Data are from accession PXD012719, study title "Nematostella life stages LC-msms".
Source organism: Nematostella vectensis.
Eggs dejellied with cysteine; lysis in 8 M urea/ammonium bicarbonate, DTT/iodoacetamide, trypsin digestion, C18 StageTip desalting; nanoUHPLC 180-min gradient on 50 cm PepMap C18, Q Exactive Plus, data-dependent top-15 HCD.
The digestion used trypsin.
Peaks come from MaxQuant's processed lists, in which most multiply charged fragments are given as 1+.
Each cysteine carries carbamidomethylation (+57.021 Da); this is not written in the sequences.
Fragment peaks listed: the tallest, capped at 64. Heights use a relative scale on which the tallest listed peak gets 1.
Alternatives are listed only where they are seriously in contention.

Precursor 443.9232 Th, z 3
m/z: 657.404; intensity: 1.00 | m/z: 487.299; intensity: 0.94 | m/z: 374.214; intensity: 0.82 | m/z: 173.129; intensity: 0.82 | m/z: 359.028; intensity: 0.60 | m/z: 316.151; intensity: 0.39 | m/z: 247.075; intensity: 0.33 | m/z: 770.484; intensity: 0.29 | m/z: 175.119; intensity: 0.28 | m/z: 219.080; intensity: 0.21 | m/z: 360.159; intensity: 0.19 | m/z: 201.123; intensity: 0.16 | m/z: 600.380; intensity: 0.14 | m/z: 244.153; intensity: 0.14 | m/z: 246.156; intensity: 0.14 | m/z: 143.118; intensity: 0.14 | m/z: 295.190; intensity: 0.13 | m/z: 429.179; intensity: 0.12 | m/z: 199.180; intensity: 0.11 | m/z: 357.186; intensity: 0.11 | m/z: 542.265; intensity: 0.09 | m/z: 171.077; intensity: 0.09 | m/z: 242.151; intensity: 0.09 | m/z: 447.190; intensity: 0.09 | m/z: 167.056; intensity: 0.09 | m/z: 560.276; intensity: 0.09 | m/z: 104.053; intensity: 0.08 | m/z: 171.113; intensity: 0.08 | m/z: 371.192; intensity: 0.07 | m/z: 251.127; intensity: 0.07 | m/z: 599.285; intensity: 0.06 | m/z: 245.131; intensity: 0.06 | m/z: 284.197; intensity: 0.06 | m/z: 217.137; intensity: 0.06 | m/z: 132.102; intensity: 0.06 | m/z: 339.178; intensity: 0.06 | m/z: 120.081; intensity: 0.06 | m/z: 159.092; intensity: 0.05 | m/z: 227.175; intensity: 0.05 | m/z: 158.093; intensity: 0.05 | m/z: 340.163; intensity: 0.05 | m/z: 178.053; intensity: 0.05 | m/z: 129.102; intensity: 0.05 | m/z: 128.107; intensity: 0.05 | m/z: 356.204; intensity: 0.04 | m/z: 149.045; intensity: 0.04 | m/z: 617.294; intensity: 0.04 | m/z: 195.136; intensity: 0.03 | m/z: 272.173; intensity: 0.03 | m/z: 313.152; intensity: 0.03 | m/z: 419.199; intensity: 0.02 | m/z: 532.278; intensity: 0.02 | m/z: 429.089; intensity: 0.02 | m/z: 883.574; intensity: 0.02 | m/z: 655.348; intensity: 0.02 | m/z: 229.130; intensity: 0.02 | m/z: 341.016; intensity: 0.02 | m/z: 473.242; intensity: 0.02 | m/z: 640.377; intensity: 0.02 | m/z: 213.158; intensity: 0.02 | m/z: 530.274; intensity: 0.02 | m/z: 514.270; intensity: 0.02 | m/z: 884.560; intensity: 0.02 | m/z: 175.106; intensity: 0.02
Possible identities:
1. SIDMLLGLIQAR: 99%
Modified residues: none; Formula: C58H104N16O17S; Monoisotopic mass: 1328.7486 Da; Explained intensity: 80%; Cleavages seen: 10 of 11; Protein: Peroxisomal membrane protein 11A (NEMVEDRAFT_v1g240392, A7RSH0); Location: 67-78; Species: Nematostella vectensis; Precursor neutral mass: 1328.748 Da; Residues whose order the peaks leave open: S1-I2
Assigned peaks: immonium M 104.053 | internal-LG-CO 143.118 | y1-NH3 158.093 | internal-LG 171.113 | a2 173.129 | y1 175.119 | internal-LL-CO 199.180 | b2 201.123 | internal-ML-CO 217.137 | internal-DM-CO 219.080 | internal-LL 227.175 | y2-NH3 229.130 | internal-IQ 242.151 | y4++ 244.153 | internal-ML 245.131 | y2 246.156 | internal-DM 247.075 | internal-LLG 284.197 | b3 316.151 | y3-H2O 356.204 | y3-NH3 357.186 | internal-IDM 360.159 | y3 374.214 | a4 419.199 | b4-H2O 429.179 | b4 447.190 | internal-IDML 473.242 | y4 487.299 | a5 532.278 | b5-H2O 542.265 | b5 560.276 | y5 600.380 | y6-NH3 640.377 | b6-H2O 655.348 | y6 657.404 | y7 770.484 | y8 883.574